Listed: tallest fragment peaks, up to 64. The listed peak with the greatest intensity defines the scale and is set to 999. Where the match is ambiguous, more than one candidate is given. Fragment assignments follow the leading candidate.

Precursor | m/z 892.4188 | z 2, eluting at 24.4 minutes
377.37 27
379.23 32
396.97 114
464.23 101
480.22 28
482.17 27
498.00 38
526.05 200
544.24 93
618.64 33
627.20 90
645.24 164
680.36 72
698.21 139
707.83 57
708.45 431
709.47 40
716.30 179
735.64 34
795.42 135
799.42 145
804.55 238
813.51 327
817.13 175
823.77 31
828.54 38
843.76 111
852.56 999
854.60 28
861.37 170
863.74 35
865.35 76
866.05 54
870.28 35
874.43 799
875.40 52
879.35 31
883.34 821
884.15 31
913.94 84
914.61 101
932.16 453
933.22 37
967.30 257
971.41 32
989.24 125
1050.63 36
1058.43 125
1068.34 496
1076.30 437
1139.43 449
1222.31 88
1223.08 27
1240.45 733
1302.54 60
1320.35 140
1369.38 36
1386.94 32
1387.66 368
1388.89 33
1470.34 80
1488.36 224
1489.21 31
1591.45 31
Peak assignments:
y4: 464.23
y6: 708.45
y7: 795.42
y8: 852.56
y9: 967.30
y10: 1068.34
y11: 1139.43
y12: 1240.45
y13: 1387.66
y14: 1488.36
y15(2+): 813.51
y16(2+): 863.74
b4: 396.97
b5: 544.24
b6: 645.24
b7: 716.30
b8: 817.13
b9: 932.16
b10: 989.24
b11: 1076.30
b13: 1320.35
y12-18: 1222.31
y13-18: 1369.38
b4-18: 379.23
b5-18: 526.05
b6-18: 627.20
b7-18: 698.21
b8-18: 799.42
b10-18: 971.41
b11-18: 1058.43
b13-18: 1302.54
b16-18: 1591.45
prec-18(2+): 883.34
y6+i: 709.47
b9+i: 933.22
y14+i: 1489.21
First choice: GTHTFTATDGSPFSTTR
Confidence in the match: confident
Chemical formula: C76H114N22O28 | Calculated monoisotopic mass: 1782.8173 Da | Mass error: +3.2 ppm | Bond coverage: 12 of 16 | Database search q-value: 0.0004 | Protein match: Putative spermidine/putrescine transport system ATP-binding protein (C8U37_11316, A0A2T5IIE2)

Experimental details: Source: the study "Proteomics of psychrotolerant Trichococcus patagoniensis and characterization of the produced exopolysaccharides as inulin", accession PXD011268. Sample source (organism): Trichococcus patagoniensis. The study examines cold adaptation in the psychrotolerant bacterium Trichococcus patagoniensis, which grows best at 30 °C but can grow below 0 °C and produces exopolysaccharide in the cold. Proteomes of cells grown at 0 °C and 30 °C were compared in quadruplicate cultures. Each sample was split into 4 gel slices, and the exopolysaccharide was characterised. Sample details: strain: DSM 18806T; material: cells; treatment: growth at 30 °C; extract: French press lysate, in-gel tryptic digest; fraction: gel slice c. Digestion was done with trypsin. Precursors were fragmented using CID; instrument: LTQ Orbitrap. MS2 resolution: low (0.5 m/z tolerance).